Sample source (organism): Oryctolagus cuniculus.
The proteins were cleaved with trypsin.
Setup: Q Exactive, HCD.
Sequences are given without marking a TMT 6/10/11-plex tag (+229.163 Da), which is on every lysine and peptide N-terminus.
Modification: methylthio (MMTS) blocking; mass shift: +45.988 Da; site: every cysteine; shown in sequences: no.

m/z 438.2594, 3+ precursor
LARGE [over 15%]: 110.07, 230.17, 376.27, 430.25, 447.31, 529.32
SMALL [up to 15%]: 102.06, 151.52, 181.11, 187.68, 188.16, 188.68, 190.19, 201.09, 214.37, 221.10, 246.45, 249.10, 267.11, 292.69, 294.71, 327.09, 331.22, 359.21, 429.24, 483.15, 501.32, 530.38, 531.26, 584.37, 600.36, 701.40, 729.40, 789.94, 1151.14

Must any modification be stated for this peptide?
No reportable modification.

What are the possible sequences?
- EAVAEHAK [confident]

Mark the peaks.
376.27 -> y1, 447.31 -> y2, 584.37 -> y3, 292.69 -> y3^2, 359.21 -> b1, 430.25 -> b2, 529.32 -> b3, 600.36 -> b4, 729.40 -> b5, 331.22 -> a1, 501.32 -> a3, 701.40 -> a5, 201.09 -> AE internal, 249.10 -> EH-18 internal, 267.11 -> EH internal, 102.06 -> imm(E), 110.07 -> imm(H), 230.17 -> cleaved tag

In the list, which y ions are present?
y1, y2 and y3.